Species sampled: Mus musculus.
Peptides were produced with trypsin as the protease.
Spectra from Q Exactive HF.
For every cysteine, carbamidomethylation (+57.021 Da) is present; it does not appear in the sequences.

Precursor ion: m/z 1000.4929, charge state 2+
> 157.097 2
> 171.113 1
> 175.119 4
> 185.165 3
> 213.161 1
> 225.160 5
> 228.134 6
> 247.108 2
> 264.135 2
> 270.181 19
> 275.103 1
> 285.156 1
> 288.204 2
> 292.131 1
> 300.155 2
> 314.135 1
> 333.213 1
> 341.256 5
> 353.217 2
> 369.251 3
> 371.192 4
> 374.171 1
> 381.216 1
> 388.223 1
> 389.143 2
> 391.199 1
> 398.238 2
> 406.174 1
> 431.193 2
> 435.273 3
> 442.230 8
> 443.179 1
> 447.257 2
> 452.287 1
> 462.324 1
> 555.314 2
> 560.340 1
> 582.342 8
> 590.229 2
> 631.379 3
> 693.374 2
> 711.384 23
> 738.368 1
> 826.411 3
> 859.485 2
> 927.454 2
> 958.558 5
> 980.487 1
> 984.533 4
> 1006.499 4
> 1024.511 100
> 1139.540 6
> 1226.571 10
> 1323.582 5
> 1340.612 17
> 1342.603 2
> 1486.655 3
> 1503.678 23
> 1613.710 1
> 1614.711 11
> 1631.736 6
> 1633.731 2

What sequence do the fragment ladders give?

Taking the precursor at m/z 1000.4929 with its charge of 2+, we get a neutral mass of 1998.971 Da.

Reading the y ions from the C-terminus, with water plus a proton (19.018) as the start:
y1 175.119: +156.101 = R
y2 288.204: +113.085 = L/I
y3 435.273: +147.069 = F
y4 582.342: +147.069 = F
y5 711.384: +129.042 = E
y6 826.411: +115.027 = D
y7 927.454: +101.043 = T
y8 1024.511: +97.057 = P
y9 1139.540: +115.029 = D
y10 1226.571: +87.031 = S
y11 1340.612: +114.041 = N
y12 1503.678: +163.066 = Y
y13 1631.736: +128.058 = Q
Beyond the last y ion, up to the whole peptide (MH+): 368.24 = a gap of unknown composition

b ladder as read from the N-terminus, with a proton (1.007) as the base:
b ion 157.097: +156.090 = tentatively R, or G + V, order unknown
b ion 270.181: +113.084 = L/I
b ion 369.251: +99.070 = V

These singly charged ions give only part of the sequence: <156.090>LVQYNSDPTDEFFLR. Leu and Ile weigh the same, so both are written L.

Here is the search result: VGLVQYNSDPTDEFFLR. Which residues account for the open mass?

Gap 156.090 -> VG (156.090)
Calculated mass 1998.969 Da; observed 1998.971 Da.

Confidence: secure
Fragment annotation: {"1024.511": "y8", "711.384": "y5", "1503.678": "y12", "270.181": "b3", "1340.612": "y11", "1614.711": "y13-NH3", "1226.571": "y10", "582.342": "y4", "1631.736": "y13", "1139.540": "y9", "228.134": "internal-VQ", "1323.582": "y11-NH3", "341.256": "a4", "175.119": "y1", "1006.499": "y8-H2O", "826.411": "y6", "435.273": "y3", "369.251": "b4", "1486.655": "y12-NH3", "185.165": "internal-LV-CO", "398.238": "internal-GLVQ", "157.097": "b2", "288.204": "y2", "927.454": "y7", "264.135": "internal-QY-CO", "693.374": "y5-H2O", "443.179": "internal-PTDE", "292.131": "internal-QY", "171.113": "internal-GL", "213.161": "internal-LV", "314.135": "internal-DPT", "391.199": "internal-VQY", "406.174": "internal-QYN"}